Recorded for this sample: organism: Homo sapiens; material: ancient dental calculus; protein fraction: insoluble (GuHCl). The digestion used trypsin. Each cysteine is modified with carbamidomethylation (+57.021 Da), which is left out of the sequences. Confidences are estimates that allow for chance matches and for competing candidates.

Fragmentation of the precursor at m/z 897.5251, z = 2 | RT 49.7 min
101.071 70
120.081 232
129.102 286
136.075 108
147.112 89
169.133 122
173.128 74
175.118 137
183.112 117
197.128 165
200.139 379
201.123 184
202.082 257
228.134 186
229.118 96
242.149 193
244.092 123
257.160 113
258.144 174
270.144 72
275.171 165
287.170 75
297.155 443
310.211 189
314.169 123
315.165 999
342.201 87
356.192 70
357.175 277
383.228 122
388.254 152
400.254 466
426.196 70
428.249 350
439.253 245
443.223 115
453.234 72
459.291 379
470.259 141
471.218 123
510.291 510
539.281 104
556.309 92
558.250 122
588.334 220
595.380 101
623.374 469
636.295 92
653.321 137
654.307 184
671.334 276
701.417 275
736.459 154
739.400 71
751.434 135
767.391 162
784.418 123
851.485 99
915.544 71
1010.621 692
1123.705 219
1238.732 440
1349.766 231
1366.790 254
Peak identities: y1+ (147.112), y2+ (275.171), y3+ (388.254), y4+ (459.291), y5+ (588.334), y6+ (701.417), y9+ (1010.621), y10+ (1123.705), y11+ (1238.732), y12+ (1366.790), b2+ (201.123), b3+ (315.165), b4+ (428.249), b5+ (556.309), b6+ (671.334), b7+ (784.418), y1-H2O+ (129.102), y2-H2O+ (257.160), y2-NH3+ (258.144), y12-NH3+ (1349.766), b2-H2O+ (183.112), b3-H2O+ (297.155), b5-NH3+ (539.281), b6-H2O+ (653.321), b6-NH3+ (654.307), b7-NH3+ (767.391), a2+ (173.128), a3+ (287.170), a4+ (400.254), internal PV-CO (169.133), internal PV (197.128), internal NI-CO (200.139), internal SN (202.082), internal NI (228.134), internal DI (229.118), internal IQ (242.149), internal QD (244.092), internal LPV (310.211), internal LEA (314.169), internal DIL (342.201), internal NIQ (356.192), internal IQD (357.175), internal DILP (439.253), internal SNIQ (443.223), internal IQDI (470.259), internal NIQD (471.218), internal PVLEA (510.291), internal PVLEAI (623.374), imm Q (101.071)
Peptide call: ISNIQDILPVLEAIQK, confident, 99%
Modified residues: none | Elemental formula: C81H140N20O25 | Mass error: +3.2 ppm | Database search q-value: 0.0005 | Precursor neutral mass: 1793.036 Da